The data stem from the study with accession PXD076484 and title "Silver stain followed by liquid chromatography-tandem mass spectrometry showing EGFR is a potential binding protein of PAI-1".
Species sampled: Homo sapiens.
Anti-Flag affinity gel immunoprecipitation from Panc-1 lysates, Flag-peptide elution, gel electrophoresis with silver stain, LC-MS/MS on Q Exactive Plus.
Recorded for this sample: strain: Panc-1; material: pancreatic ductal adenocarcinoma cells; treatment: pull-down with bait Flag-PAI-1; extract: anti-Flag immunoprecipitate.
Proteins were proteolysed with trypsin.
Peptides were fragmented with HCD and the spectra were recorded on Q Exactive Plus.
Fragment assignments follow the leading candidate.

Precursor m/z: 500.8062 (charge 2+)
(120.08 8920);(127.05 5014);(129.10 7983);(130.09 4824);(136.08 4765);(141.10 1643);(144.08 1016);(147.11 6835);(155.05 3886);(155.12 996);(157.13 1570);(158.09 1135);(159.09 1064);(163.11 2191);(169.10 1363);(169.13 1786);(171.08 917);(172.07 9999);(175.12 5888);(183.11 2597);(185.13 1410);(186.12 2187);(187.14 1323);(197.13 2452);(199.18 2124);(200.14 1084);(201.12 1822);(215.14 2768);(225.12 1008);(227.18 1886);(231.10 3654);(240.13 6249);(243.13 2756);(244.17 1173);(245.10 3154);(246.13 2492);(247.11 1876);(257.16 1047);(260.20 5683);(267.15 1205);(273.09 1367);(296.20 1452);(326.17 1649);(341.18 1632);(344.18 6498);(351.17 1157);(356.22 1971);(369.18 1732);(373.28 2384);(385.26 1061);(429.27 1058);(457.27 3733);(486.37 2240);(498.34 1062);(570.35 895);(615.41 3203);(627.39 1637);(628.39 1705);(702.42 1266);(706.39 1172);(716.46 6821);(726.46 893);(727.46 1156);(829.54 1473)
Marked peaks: [(129.10, "y(1)-H2O"), (130.09, "y(1)-NH3"), (144.08, "a(2)"), (147.11, "y(1)"), (155.05, "b(2)-NH3"), (172.07, "b(2)"), (257.16, "a(3)"), (260.20, "y(2)"), (326.17, "internal ITE-H2O"), (344.18, "internal ITE"), (356.22, "internal ELL"), (369.18, "b(4)-NH3"), (373.28, "y(3)"), (457.27, "internal ITEL"), (486.37, "y(4)"), (615.41, "y(5)"), (716.46, "y(6)"), (829.54, "y(7)")]
Putative peptide: GNITELLLK
Confidence: 0.99
PTMs: none; Monoisotopic mass: 999.5964 Da; Intensity explained: 43%; Bonds covered: 7 of 8; Source protein: Staphylococcal nuclease domain-containing protein 1 (SND1, Q7KZF4); Organism: Homo sapiens; Precursor neutral mass: 999.598 Da; Order not fixed by the main ion series: G1-N2